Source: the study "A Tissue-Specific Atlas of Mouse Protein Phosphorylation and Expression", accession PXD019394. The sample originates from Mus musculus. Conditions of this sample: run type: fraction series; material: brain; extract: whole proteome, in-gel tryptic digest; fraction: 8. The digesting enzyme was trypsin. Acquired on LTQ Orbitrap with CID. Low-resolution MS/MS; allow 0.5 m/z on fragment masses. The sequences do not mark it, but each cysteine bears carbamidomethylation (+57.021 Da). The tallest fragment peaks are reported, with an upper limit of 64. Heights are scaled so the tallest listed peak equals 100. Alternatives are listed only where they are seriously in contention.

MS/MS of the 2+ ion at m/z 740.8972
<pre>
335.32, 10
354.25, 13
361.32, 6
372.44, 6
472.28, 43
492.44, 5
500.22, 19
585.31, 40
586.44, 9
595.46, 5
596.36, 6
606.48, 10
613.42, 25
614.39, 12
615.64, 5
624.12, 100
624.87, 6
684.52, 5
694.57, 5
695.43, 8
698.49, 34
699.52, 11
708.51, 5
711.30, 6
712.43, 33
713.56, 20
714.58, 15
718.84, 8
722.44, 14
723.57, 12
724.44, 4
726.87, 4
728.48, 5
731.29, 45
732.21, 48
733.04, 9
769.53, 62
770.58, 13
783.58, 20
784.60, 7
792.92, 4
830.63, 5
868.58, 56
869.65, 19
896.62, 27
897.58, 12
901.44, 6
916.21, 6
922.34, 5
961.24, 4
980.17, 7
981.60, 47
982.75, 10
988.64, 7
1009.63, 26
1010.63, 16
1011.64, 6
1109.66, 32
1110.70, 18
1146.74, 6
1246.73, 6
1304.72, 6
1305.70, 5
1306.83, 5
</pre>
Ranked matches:
- SFHQLVALLHCR (prob. 99%)
Mods: only the fixed ones | Precursor error: +2.0 ppm | Backbone bonds with an ion: 10 of 11 | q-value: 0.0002 | Source protein: Protein tweety homolog 1 (Ttyh1, Q9D3A9) | Residues: 360-371 | Order not fixed by the main ion series: S1-F2
Explained peaks: 335.32 y2 | 354.25 b3-H2O | 472.28 y3 | 500.22 b4 | 585.31 y4 | 586.44 y4 13C | 595.46 b5-H2O | 596.36 b5-NH3 | 613.42 b5 | 614.39 b5 13C | 624.12 y10^2 | 684.52 a6 | 694.57 b6-H2O | 695.43 b6-NH3 | 698.49 y5 | 699.52 y5 13C | 712.43 b6 | 732.21 precursor-H2O^2 | 769.53 y6 | 770.58 y6 13C | 783.58 b7 | 784.60 b7 13C | 868.58 y7 | 869.65 y7 13C | 896.62 b8 | 897.58 b8 13C | 981.60 y8 | 982.75 y8 13C | 1009.63 b9 | 1010.63 b9 13C | 1109.66 y9 | 1110.70 y9 13C | 1146.74 b10 | 1246.73 y10 | 1306.83 b11